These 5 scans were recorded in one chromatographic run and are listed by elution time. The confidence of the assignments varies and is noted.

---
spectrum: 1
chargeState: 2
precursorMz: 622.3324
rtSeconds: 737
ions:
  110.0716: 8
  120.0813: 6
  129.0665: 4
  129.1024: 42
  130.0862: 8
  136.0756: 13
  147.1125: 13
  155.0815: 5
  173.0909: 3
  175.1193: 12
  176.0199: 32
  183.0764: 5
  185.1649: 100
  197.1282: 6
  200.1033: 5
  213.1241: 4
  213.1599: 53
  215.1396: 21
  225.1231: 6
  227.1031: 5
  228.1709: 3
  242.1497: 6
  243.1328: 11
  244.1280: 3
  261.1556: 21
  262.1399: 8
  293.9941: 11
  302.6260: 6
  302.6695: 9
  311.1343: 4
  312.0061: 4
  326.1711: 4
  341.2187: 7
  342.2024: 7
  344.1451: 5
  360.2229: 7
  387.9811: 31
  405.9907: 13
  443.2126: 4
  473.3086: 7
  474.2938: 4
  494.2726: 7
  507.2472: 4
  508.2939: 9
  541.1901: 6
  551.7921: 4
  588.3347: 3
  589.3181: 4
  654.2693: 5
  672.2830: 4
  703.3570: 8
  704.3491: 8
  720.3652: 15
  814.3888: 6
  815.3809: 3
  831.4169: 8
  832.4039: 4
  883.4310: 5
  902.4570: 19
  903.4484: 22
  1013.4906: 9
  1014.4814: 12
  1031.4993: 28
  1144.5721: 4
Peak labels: y1 +K at 147.1125; y2 +N at 261.1556; y3 +V at 360.2229; y4 +L at 473.3086; y5 +D at 588.3347; y6 +D at 703.3570; y7 +Q(deam) at 832.4039; y8 +A at 903.4484; y9 +Q at 1031.4993; y10 +L at 1144.5721; b2 +VL at 213.1599; b3 +Q at 341.2187; y1-18 at 129.1024; y1-17 at 130.0862; y2-17 at 244.1280; y7-18 at 814.3888; y7-17 at 815.3809; y9-18 at 1013.4906; y9-17 at 1014.4814; y9-18(2+) at 507.2472; a2 at 185.1649; internal QA at 200.1033; internal LQ at 242.1497; internal DDL at 344.1451; internal DDLV at 443.2126
Rank 1: VLQAQ(deam)DDLVNK
P(correct): 60%
Other candidates: VLQ(deam)AQDDLVNK, 20%; VLQAQDDLVN(deam)K, 10%
Neutral mass: 1242.650 Da

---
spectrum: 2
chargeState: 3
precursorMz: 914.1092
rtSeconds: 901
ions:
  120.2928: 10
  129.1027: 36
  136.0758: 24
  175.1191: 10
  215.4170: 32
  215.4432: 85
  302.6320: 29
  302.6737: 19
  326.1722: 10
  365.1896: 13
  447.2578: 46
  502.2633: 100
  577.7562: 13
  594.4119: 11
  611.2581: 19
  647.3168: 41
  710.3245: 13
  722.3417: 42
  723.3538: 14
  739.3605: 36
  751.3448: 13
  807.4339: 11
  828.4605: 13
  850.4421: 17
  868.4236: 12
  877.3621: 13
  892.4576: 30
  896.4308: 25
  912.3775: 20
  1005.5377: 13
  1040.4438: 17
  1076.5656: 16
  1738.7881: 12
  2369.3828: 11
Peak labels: y3 +AM(ox)K at 365.1896; y8 at 892.4576; y9 +I at 1005.5377; y10 +A at 1076.5656; b5 at 611.2581; b6 +V at 710.3245; b8 +SN(deam) at 912.3775; b9 +Q at 1040.4438; b13(2+) at 751.3448; y1-18 at 129.1027; y8-64 at 828.4605; immonium Y at 136.0758
Rank 1: RDHSDVSN(deam)QLYANYAIGKDVQAM(ox)K
P(correct): 85%
Calculated mass: 2739.2922 Da; Cleavages seen: 9 of 23; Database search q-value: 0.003; Neutral mass: 2739.306 Da

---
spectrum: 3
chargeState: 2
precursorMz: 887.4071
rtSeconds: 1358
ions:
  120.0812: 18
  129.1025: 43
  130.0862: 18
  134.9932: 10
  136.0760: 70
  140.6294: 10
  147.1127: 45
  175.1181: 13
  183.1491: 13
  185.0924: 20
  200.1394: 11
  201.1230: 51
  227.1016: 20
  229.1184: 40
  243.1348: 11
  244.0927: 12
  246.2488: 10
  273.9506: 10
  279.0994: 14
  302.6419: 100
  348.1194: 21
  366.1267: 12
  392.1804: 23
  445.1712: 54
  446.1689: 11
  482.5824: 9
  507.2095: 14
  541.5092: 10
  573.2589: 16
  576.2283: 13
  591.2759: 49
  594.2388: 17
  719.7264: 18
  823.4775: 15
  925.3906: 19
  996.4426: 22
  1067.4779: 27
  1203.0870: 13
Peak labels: y1 +K at 147.1127; y4 +PEW(diox) at 591.2759; y8 at 996.4426; y9 +A at 1067.4779; b2 +DL at 229.1184; b3 +Y at 392.1804; b4 +D at 507.2095; b5 +S at 594.2388; y1-18 at 129.1025; y1-17 at 130.0862; y4-18 at 573.2589; b5-18 at 576.2283; a2 at 201.1230; internal PE at 227.1016; internal YD at 279.0994; internal EW(diox) at 348.1194; internal YDS at 366.1267; internal PEW(diox) at 445.1712; immonium Y at 136.0760
Rank 1: DLYDSIAAGNYPEW(diox)K
P(correct): 85%
Calculated mass: 1772.7893 Da; Cleavages seen: 8 of 14; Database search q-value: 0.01; Neutral mass: 1772.800 Da

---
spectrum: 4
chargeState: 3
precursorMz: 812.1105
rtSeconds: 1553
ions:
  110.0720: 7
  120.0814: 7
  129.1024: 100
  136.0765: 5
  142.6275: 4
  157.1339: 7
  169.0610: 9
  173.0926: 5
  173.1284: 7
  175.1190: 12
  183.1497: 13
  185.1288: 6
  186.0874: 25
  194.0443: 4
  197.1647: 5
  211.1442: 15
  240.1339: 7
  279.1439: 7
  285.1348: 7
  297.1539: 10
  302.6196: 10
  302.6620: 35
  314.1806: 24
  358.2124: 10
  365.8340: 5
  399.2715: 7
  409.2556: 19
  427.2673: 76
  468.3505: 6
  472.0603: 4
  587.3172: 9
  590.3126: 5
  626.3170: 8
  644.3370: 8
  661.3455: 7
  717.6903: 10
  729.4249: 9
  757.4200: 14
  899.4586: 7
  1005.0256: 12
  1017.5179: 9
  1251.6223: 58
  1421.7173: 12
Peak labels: y1 +R at 175.1190; y5 at 590.3126; y6 +A at 661.3455; y9 +NEI at 1017.5179; y11 +PH at 1251.6223; y11(2+) at 626.3170; y13 +GL at 1421.7173; y17(2+) at 899.4586; b2 +GQ at 186.0874; b3 +K at 314.1806; b4 +I at 427.2673; b2-17 at 169.0610; b3-17 at 297.1539; b4-18 at 409.2556; b15-18(2+) at 757.4200; a4 at 399.2715; internal IA-28 at 157.1339; internal IP-28 at 183.1497; internal IA at 185.1288; internal IP at 211.1442; internal PLF at 358.2124; internal PLFSAA at 587.3172; immonium H at 110.0720; immonium F at 120.0814
Rank 1: GQKIPLFSAAGLPHNEIAAQICR
P(correct): 90%
Calculated mass: 2433.2951 Da; Cleavages seen: 10 of 22; Neutral mass: 2433.310 Da

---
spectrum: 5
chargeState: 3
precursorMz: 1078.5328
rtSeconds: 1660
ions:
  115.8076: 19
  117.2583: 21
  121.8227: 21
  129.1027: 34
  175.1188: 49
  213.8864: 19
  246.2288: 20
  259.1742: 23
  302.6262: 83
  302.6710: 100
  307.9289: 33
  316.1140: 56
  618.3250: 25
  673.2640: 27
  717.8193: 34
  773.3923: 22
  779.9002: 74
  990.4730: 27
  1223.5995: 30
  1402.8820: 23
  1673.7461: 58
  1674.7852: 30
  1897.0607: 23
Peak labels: y1 +R at 175.1188; y14(2+) at 779.9002; y23(2+) at 1223.5995; b3 +ADE at 316.1140; b6 +VEE at 673.2640; b16 at 1673.7461
Rank 1: ADEVEELGGKLASQMDPSGRDDISILAMQR selected as M+2
P(correct): 60%
Neutral mass: 3232.577 Da (M+2 peak)

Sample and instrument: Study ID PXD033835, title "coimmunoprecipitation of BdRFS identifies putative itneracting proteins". This sample is of Brachypodium distachyon origin. Sample conditions: material: leaf; health: healthy; extract: co-immunoprecipitation eluate, in-gel trypsin digest. The protease here was trypsin. Note that the data were acquired on Q Exactive HF with HCD fragmentation.